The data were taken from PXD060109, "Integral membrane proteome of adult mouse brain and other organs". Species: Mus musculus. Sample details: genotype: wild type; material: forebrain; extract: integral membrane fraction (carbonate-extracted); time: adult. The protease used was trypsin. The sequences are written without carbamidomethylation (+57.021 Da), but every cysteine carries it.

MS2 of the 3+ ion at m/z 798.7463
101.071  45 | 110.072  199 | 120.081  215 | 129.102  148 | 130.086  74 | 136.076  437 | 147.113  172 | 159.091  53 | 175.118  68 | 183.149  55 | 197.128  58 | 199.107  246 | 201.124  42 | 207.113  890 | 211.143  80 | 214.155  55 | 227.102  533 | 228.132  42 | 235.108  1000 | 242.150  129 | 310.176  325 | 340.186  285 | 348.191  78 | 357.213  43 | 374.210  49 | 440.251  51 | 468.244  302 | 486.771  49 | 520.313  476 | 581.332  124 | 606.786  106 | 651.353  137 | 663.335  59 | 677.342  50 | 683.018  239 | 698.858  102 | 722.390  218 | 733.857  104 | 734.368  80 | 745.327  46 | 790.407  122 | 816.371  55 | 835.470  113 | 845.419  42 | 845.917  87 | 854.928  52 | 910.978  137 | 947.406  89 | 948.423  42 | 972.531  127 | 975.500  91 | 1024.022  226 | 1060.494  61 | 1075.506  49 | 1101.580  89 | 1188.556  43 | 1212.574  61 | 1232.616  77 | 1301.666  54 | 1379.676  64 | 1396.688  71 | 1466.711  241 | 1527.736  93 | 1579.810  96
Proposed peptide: AYIPELQISFMEHIAMPIYK
Reliability: almost certain, 99%
Modified residues: none | Explained intensity: 85% | Precursor neutral mass: 2393.217 Da | Stretches of unproven order: A1-Y2, L6-Q7, P17-I18
What each peak is:
| m/z | ion |
|---|---|
| 235.108 | b2 |
| 207.113 | a2 |
| 227.102 | int(PE) |
| 520.313 | y4 |
| 136.076 | Imm-Y |
| 310.176 | y2 |
| 468.244 | int(PELQ) |
| 340.186 | int(IPE) |
| 199.107 | int(PE-CO) |
| 1466.711 | y12 |
| 683.018 | y17+++ |
| 1024.022 | y17++ |
| 722.390 | y6 |
| 120.081 | Imm-F |
| 110.072 | Imm-H |
| 147.113 | y1 |
| 129.102 | y1-H2O |
| 910.978 | y15++ |
| 651.353 | y5 |
| 242.150 | int(LQ) |
| 972.531 | y8 |
| 581.332 | int(PELQI) |
| 790.407 | y13++ |
| 835.470 | y7 |
| 733.857 | y12++ |
| 1579.810 | y13 |
| 975.500 | y16++ |
| 1101.580 | y9 |
| 845.917 | y14-NH3++ |
| 211.143 | int(IP) |
| 348.191 | b3 |
| 1232.616 | y10 |
| 130.086 | y1-NH3 |
| 1379.676 | y11 |
| 214.155 | int(LQ-CO) |
| 183.149 | int(IP-CO) |
| 486.771 | y8++ |
| 374.210 | int(YIP) |
| 101.071 | Imm-Q |
| 845.419 | y14-H2O++ |
| 201.124 | int(IS) |